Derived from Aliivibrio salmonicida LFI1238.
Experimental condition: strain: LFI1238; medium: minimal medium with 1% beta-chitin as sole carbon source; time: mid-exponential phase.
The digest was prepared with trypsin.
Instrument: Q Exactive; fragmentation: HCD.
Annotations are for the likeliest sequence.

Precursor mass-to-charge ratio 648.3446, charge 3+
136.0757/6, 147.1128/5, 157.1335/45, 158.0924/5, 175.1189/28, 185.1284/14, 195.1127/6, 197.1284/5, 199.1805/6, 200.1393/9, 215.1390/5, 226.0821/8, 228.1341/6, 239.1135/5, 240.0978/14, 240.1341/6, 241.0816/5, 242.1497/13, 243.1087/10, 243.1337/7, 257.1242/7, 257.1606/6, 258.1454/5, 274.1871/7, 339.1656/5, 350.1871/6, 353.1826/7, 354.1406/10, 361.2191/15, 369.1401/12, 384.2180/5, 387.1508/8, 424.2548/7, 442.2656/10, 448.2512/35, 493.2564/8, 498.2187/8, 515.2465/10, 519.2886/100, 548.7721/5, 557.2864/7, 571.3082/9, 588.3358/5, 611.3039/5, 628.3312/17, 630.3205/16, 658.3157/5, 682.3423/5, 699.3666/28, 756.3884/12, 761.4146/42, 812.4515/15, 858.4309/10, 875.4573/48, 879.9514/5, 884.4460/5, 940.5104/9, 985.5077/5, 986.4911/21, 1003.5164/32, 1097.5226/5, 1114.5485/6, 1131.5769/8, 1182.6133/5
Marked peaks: [(175.1189, "y1 +R"), (274.1871, "y2 +V"), (361.2191, "y3 +S"), (448.2512, "y4 +S"), (519.2886, "y5 +A"), (761.4146, "y7 +LE"), (875.4573, "y8 +N"), (1003.5164, "y9 +Q"), (1131.5769, "y10 +Q"), (879.9514, "y15++"), (185.1284, "b2 +AI"), (442.2656, "b4 +KE"), (571.3082, "b5 +E"), (699.3666, "b6 +Q"), (350.1871, "b6++"), (812.4515, "b7 +L"), (940.5104, "b8 +Q"), (1182.6133, "b10 +QN"), (158.0924, "y1-NH3"), (257.1606, "y2-NH3"), (630.3205, "y6-H2O"), (858.4309, "y8-NH3"), (985.5077, "y9-H2O"), (986.4911, "y9-NH3"), (493.2564, "y9-H2O++"), (1114.5485, "y10-NH3"), (557.2864, "y10-H2O++"), (424.2548, "b4-H2O"), (682.3423, "b6-NH3"), (157.1335, "a2"), (200.1393, "int. NL-CO"), (215.1390, "int. LE-CO"), (228.1341, "int. NL"), (240.1341, "int. KE-H2O"), (242.1497, "int. QL"), (243.1087, "int. QN"), (243.1337, "int. LE"), (257.1242, "int. QQ"), (258.1454, "int. KE"), (369.1401, "int. EEQ-H2O"), (387.1508, "int. EEQ"), (515.2465, "int. KEEQ")]
Hits:
  AIKEEQLQQNLEASSVR [high]
Elemental formula: C81H139N25O30; Mass error: +0.0 ppm; Protein match: Outer membrane protein assembly factor BamA (yaeT, B6EK49); Position in protein: 104-120; Protein's organism: Aliivibrio salmonicida; Measured neutral mass: 1942.012 Da; Residues the ladder does not order: A1-I2, K3-E4, L11-E12